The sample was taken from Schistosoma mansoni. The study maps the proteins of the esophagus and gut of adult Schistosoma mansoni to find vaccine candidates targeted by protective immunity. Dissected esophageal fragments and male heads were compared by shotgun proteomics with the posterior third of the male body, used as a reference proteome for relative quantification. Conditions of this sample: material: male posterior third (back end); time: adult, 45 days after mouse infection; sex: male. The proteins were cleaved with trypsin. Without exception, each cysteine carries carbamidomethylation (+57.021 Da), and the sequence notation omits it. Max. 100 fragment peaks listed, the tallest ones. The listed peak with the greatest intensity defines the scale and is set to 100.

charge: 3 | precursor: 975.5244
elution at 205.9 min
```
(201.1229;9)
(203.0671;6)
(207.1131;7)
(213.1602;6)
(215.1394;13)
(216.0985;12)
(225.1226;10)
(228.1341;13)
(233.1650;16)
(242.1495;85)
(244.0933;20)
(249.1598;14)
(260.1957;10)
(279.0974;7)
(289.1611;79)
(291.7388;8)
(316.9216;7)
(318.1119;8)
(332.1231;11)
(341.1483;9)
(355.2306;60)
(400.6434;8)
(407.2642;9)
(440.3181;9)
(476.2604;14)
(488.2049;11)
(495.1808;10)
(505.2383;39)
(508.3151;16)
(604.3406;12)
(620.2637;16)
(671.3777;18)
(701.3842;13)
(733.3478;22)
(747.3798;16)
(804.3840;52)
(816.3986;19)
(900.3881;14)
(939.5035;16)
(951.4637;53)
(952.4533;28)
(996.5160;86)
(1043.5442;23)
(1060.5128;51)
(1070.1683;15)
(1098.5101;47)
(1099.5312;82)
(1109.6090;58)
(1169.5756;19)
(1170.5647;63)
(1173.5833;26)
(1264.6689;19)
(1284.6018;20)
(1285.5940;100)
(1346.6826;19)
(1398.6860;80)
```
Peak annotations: 260.1957 [y(2)], 407.2642 [y(3)], 508.3151 [y(4)], 671.3777 [y(5)], 1060.5128 [y(10)], 1173.5833 [y(11)], 242.1495 [b(2)], 355.2306 [b(3)], 996.5160 [y(10)-CH4SO], 225.1226 [b(2)-NH3]
Sequence: IQLINNMLDKVNELIIGGGM[+15.9949]AYTFLK - 0.90
Chemical formula: C132H218N32O38S2; Calculated monoisotopic mass: 2923.5551 Da; Explained intensity: 25%; Observed mass: 2923.551 Da; Order not fixed by the main ion series: I1-Q2, I4-I15, G17-A21, L25-K26